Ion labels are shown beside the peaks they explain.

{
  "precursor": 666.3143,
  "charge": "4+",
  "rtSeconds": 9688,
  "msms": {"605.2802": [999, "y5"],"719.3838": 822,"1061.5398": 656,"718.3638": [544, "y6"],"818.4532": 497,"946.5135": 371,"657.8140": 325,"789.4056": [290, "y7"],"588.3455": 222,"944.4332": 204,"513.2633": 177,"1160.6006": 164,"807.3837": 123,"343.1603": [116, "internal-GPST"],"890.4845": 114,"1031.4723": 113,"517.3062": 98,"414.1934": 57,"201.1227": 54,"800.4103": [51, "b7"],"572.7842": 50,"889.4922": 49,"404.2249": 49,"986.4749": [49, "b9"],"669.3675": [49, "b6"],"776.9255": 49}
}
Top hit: VQRGDIMADGPSTDMGELALGQNMR
Estimated probability: 90%
Chemical formula: C107H180N34O39S3
Theoretical neutral mass: 2661.2309 Da
Precursor error: -1.1 ppm
Share of listed intensity explained: 33%
Bond coverage: 6 of 24
From protein: DNA-directed RNA polymerase subunit beta (rpoB, Q88QP2)
Location: 782-806
Residues whose order the peaks leave open: V1-I6, A8-D9, G10-L18, G21-R25

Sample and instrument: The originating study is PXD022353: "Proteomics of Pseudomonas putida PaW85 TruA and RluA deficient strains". The sample under study is from Pseudomonas putida KT2440. Sample conditions: strain: PaW85 (KT2440 isogenic); material: whole cells; genotype: rluA deletion; medium: M9 glucose + casamino acids; time: mid-log phase. Enzyme: trypsin. Instrument for these spectra: LTQ Orbitrap XL.